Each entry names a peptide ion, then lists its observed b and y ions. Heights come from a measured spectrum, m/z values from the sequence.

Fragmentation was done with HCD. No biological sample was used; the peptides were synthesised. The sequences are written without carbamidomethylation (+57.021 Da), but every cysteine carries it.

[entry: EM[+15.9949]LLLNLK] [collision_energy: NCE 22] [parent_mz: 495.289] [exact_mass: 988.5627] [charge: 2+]
| m/z (Th) | I | Ion |
| ----- | ----- | ----- |
| 147.113 | 7 | y1 |
| 260.197 | 12 | y2 |
| 277.085 | 14 | b2 |
| 300.708 | 1 | y5++ |
| 357.250 | 5 | y6++ |
| 374.240 | 48 | y3 |
| 390.169 | 5 | b3 |
| 430.767 | 6 | y7++ |
| 487.324 | 100 | y4 |
| 503.253 | 2 | b4 |
| 600.408 | 52 | y5 |
| 616.337 | 1 | b5 |
| 713.492 | 57 | y6 |
| 730.380 | 1 | b6 |
| 843.464 | 1 | b7 |
| 860.527 | 1 | y7 |
END

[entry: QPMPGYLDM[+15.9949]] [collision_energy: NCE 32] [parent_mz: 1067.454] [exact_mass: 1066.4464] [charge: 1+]
| m/z (Th) | I | Ion |
| ----- | ----- | ----- |
| 166.053 | 12 | y1 |
| 226.119 | 6 | b2 |
| 281.080 | 25 | y2 |
| 357.159 | 17 | b3 |
| 394.164 | 17 | y3 |
| 557.228 | 8 | y4 |
| 674.297 | 4 | b6 |
| 711.302 | 100 | y6 |
| 787.381 | 4 | b7 |
| 842.342 | 11 | y7 |
| 902.408 | 5 | b8 |
END

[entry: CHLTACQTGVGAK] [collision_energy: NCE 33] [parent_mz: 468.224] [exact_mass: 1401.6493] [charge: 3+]
| m/z (Th) | I | Ion |
| ----- | ----- | ----- |
| 147.113 | 100 | y1 |
| 218.150 | 27 | y2 |
| 275.171 | 64 | y3 |
| 292.136 | 9 | b5++ |
| 298.097 | 49 | b2 |
| 374.240 | 12 | y4 |
| 410.703 | 6 | y8++ |
| 411.181 | 33 | b3 |
| 431.261 | 51 | y5 |
| 512.229 | 29 | b4 |
| 532.309 | 65 | y6 |
| 583.266 | 55 | b5 |
| 621.817 | 6 | y12++ |
| 660.367 | 11 | y7 |
| 743.296 | 13 | b6 |
END

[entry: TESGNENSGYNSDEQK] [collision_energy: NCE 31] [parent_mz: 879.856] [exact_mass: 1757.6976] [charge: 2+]
| m/z (Th) | I | Ion |
| ----- | ----- | ----- |
| 147.113 | 19 | y1 |
| 231.098 | 62 | b2 |
| 275.171 | 25 | y2 |
| 318.130 | 15 | b3 |
| 404.214 | 20 | y3 |
| 489.194 | 11 | b5 |
| 519.241 | 23 | y4 |
| 606.273 | 41 | y5 |
| 618.237 | 22 | b6 |
| 720.316 | 60 | y6 |
| 764.811 | 26 | y14++ |
| 819.312 | 9 | b8 |
| 883.379 | 32 | y7 |
| 940.401 | 100 | y8 |
| 1027.433 | 96 | y9 |
| 1141.476 | 86 | y10 |
| 1270.518 | 41 | y11 |
| 1384.561 | 15 | y12 |
| 1441.583 | 22 | y13 |
| 1528.615 | 50 | y14 |
END

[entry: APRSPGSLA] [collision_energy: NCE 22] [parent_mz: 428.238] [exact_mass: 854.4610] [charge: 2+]
| m/z (Th) | I | Ion |
| ----- | ----- | ----- |
| 169.097 | 1 | b2 |
| 203.139 | 27 | y2 |
| 283.656 | 1 | b6++ |
| 290.171 | 2 | y3 |
| 325.198 | 2 | b3 |
| 327.172 | 21 | b7++ |
| 347.193 | 1 | y4 |
| 383.714 | 100 | b8++ |
| 392.719 | 12 | y8++ |
| 412.230 | 5 | b4 |
| 444.245 | 4 | y5 |
| 509.283 | 1 | b5 |
| 531.277 | 1 | y6 |
| 566.305 | 8 | b6 |
| 653.337 | 94 | b7 |
| 687.378 | 3 | y7 |
| 766.421 | 19 | b8 |
| 784.431 | 2 | y8 |
END

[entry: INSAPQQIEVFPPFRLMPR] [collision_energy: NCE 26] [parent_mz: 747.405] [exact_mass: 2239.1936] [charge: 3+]
| m/z (Th) | I | Ion |
| ----- | ----- | ----- |
| 175.119 | 3 | y1 |
| 228.134 | 13 | b2 |
| 272.172 | 1 | y2 |
| 315.166 | 8 | b3 |
| 386.203 | 5 | b4 |
| 507.289 | 4 | y8++ |
| 580.823 | 1 | y9++ |
| 630.358 | 1 | y10++ |
| 694.879 | 8 | y11++ |
| 751.421 | 7 | y12++ |
| 815.450 | 6 | y13++ |
| 879.480 | 4 | y14++ |
| 919.502 | 3 | b16++ |
| 928.006 | 100 | y15++ |
| 963.525 | 12 | y16++ |
| 1007.041 | 35 | y17++ |
| 1064.062 | 8 | y18++ |
END

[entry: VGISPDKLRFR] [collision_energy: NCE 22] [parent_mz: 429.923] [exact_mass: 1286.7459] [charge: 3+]
| m/z (Th) | I | Ion |
| ----- | ----- | ----- |
| 157.097 | 5 | b2 |
| 175.119 | 1 | y1 |
| 270.181 | 2 | b3 |
| 357.213 | 1 | b4 |
| 360.237 | 5 | y5++ |
| 417.751 | 1 | y6++ |
| 466.277 | 15 | y7++ |
| 509.793 | 44 | y8++ |
| 557.324 | 1 | b10++ |
| 566.335 | 31 | y9++ |
| 569.293 | 1 | b6 |
| 594.846 | 100 | y10++ |
END

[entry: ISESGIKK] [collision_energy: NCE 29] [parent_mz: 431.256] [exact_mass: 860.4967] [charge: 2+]
| m/z (Th) | I | Ion |
| ----- | ----- | ----- |
| 147.113 | 4 | y1 |
| 201.123 | 15 | b2 |
| 275.208 | 15 | y2 |
| 374.714 | 5 | y7++ |
| 445.313 | 4 | y4 |
| 532.345 | 15 | y5 |
| 661.388 | 39 | y6 |
| 748.420 | 100 | y7 |
END

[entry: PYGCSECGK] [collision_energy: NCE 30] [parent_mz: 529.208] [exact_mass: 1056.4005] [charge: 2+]
| m/z (Th) | I | Ion |
| ----- | ----- | ----- |
| 147.113 | 4 | y1 |
| 204.134 | 7 | y2 |
| 261.123 | 25 | b2 |
| 318.145 | 7 | b3 |
| 364.165 | 14 | y3 |
| 478.175 | 2 | b4 |
| 480.681 | 5 | y8++ |
| 493.208 | 4 | y4 |
| 580.240 | 12 | y5 |
| 740.270 | 10 | y6 |
| 797.292 | 100 | y7 |
| 960.355 | 65 | y8 |
END

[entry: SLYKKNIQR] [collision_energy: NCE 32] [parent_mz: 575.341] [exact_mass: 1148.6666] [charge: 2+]
| m/z (Th) | I | Ion |
| ----- | ----- | ----- |
| 175.119 | 45 | y1 |
| 201.123 | 26 | b2 |
| 303.178 | 20 | y2 |
| 393.751 | 37 | y6++ |
| 416.262 | 17 | y3 |
| 475.283 | 44 | y7++ |
| 530.305 | 60 | y4 |
| 658.399 | 100 | y5 |
| 786.494 | 58 | y6 |
| 949.558 | 57 | y7 |
END

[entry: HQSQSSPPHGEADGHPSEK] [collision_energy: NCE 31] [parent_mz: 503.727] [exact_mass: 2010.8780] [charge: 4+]
| m/z (Th) | I | Ion |
| ----- | ----- | ----- |
| 147.113 | 15 | y1 |
| 230.624 | 15 | y4++ |
| 266.125 | 34 | b2 |
| 327.664 | 46 | y6++ |
| 353.157 | 7 | b3 |
| 453.209 | 63 | y13+++ |
| 460.240 | 100 | y4 |
| 481.215 | 9 | b4 |
| 482.220 | 10 | y14+++ |
| 493.726 | 10 | b9++ |
| 513.728 | 14 | y10++ |
| 518.222 | 31 | b15+++ |
| 568.247 | 10 | b5 |
| 582.257 | 28 | y11++ |
| 586.758 | 7 | b11++ |
| 622.276 | 9 | b12++ |
| 622.598 | 12 | b18+++ |
| 630.784 | 36 | y12++ |
| 655.279 | 31 | b6 |
| 679.310 | 45 | y13++ |
| 679.790 | 70 | b13++ |
| 708.300 | 33 | b14++ |
| 722.826 | 8 | y14++ |
| 766.342 | 18 | y15++ |
| 1026.449 | 7 | y10 |
END

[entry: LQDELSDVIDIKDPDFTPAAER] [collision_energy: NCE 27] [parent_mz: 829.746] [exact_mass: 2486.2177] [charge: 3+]
| m/z (Th) | I | Ion |
| ----- | ----- | ----- |
| 175.119 | 3 | y1 |
| 242.150 | 47 | b2 |
| 272.148 | 1 | y5++ |
| 304.162 | 1 | y2 |
| 357.177 | 12 | b3 |
| 486.219 | 11 | b4 |
| 502.246 | 8 | y9++ |
| 543.289 | 17 | y5 |
| 599.304 | 6 | b5 |
| 623.807 | 13 | y11++ |
| 644.336 | 7 | y6 |
| 680.349 | 17 | y12++ |
| 686.336 | 2 | b6 |
| 737.862 | 11 | y13++ |
| 742.878 | 3 | b13++ |
| 791.404 | 11 | b14++ |
| 791.405 | 11 | y7 |
| 794.404 | 14 | y14++ |
| 801.362 | 4 | b7 |
| 843.938 | 11 | y15++ |
| 848.917 | 1 | b15++ |
| 900.431 | 5 | b8 |
| 901.452 | 16 | y16++ |
| 906.432 | 4 | y8 |
| 944.968 | 43 | y17++ |
| 1001.510 | 24 | y18++ |
| 1003.484 | 43 | y9 |
| 1013.515 | 3 | b9 |
| 1057.020 | 2 | b19++ |
| 1066.031 | 14 | y19++ |
| 1118.511 | 21 | y10 |
| 1123.545 | 100 | y20++ |
| 1128.542 | 6 | b10 |
| 1187.574 | 3 | y21++ |
| 1241.626 | 1 | b11 |
| 1246.606 | 10 | y11 |
| 1359.690 | 5 | y12 |
| 1474.717 | 5 | y13 |
| 1484.748 | 2 | b13 |
| 1587.801 | 2 | y14 |
END